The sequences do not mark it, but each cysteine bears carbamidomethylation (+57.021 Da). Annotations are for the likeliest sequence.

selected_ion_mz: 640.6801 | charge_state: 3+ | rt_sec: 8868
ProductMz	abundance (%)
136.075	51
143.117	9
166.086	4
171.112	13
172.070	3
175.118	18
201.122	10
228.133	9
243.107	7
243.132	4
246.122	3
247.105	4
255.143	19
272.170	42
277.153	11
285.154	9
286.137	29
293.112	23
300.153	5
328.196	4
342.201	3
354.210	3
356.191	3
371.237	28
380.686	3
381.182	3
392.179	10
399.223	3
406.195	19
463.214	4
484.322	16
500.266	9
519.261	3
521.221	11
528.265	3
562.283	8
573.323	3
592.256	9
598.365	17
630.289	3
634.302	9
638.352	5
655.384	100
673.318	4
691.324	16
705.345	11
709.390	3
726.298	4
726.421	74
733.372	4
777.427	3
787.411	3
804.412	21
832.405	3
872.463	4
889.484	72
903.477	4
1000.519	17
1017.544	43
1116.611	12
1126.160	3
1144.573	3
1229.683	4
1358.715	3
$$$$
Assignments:
655.384	y6
726.421	y7
889.484	y8
136.075	Imm-Y
1017.544	y9
272.170	y2
286.137	b3
371.237	y3
293.112	internal-YE
804.412	b7
406.195	internal-LYE
255.143	y2-NH3
175.118	y1
1000.519	y9-NH3
598.365	y5
484.322	y4
691.324	b6
171.112	b2
1116.611	y10
521.221	internal-DLYE
277.153	internal-LY
392.179	internal-DLY
228.133	internal-VQ
285.154	internal-GNI
143.117	a2
562.283	b5
243.107	internal-AGN
638.352	y6-NH3
300.153	internal-ADL
243.132	internal-EL
328.196	y6^2+
463.214	internal-ADLY
903.477	b8
872.463	y8-NH3
1229.683	y11
673.318	b6-H2O
356.191	internal-AGNI
399.223	b4
342.201	internal-ELV
172.070	internal-GN
354.210	y3-NH3
709.390	y7-NH3
Peptide matches: {"VADLYELVQYAGNIVPR": "confident"}
Formula: C88H138N22O26 | Theoretical neutral mass: 1919.0153 Da | Backbone bonds with an ion: 15 of 16 | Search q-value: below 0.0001 | Protein: Vacuolar protein sorting-associated protein 35 (MEDL_10912, A0A8S3QNE7) | Residues: 93-109

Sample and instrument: The sample was taken from Mytilus edulis. The protease used was trypsin. Acquired on Q Exactive.